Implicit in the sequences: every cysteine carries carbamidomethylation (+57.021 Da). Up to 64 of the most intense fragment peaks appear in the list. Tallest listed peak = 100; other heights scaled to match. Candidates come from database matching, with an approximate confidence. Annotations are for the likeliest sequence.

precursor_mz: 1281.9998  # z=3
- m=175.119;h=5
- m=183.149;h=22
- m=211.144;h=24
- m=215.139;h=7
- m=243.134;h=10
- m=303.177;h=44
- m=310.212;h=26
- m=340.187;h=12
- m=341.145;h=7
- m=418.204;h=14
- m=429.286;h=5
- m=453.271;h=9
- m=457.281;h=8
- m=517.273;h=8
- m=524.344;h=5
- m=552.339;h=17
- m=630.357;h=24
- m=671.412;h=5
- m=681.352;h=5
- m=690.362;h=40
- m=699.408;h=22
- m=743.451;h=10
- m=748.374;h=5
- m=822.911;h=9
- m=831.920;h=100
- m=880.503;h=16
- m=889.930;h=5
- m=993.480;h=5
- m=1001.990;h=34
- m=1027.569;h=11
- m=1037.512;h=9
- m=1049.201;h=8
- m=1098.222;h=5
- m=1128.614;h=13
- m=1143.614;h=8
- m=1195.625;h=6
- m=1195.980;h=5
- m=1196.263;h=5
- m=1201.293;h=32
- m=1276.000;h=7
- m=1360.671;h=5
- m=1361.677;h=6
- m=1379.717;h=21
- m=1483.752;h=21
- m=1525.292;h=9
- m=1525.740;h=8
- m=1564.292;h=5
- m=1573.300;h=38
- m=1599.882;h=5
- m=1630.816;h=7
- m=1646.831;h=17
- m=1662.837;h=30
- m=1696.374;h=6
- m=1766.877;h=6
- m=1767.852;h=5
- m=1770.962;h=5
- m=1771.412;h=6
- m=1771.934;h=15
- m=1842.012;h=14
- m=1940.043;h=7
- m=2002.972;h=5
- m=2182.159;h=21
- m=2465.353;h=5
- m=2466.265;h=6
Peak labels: 175.119 -> y1 +R | 303.177 -> y3 +AG | 418.204 -> y4 +D | 517.273 -> y5 +V | 630.357 -> y6 +L | 880.503 -> y8 +HI | 1027.569 -> y9 +F | 1128.614 -> y10 +T | 1379.717 -> y13 +GGH | 690.362 -> y13 2+ | 1662.837 -> y16 +PAD | 831.920 -> y16 2+ | 2002.972 -> y19 +PQD | 1001.990 -> y19 2+ | 1037.512 -> y20 2+ +A | 1573.300 -> y30 2+ | 1646.831 -> y31 2+ +F | 1696.374 -> y32 2+ +V | 1201.293 -> y34 3+ +PI | 243.134 -> b2 +LE | 340.187 -> b3 +P | 453.271 -> b4 +I | 552.339 -> b5 +V | 699.408 -> b6 +F | 1842.012 -> b17 | 2182.159 -> b20 +PQD | 1771.412 -> b33 2+ | 681.352 -> y13-H2O 2+ | 822.911 -> y16-H2O 2+ | 993.480 -> y19-NH3 2+ | 1564.292 -> y30-H2O 2+ | 215.139 -> a2 | 524.344 -> a5 | 671.412 -> a6 | 1276.000 -> p-H2O 3+ | 183.149 -> internal PI-CO | 211.144 -> internal PI | 310.212 -> internal PIV | 341.145 -> internal PQD | 457.281 -> internal PIVF
Matches: {"LEPIVFPPPRLPEEGVAPQDPADGGHTFHILVDAGR": "99%"}
PTMs: none; Molecular formula: C175H267N47O51; Calculated mass: 3842.9744 Da; Cleavages seen: 17 of 35; From protein: Testis-specific Y-encoded-like protein 6 (TSPYL6, Q8N831); Organism: Homo sapiens; Precursor neutral mass: 3842.978 Da

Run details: The sample comes from Homo sapiens. Digest: trypsin. Fragmentation was done with HCD.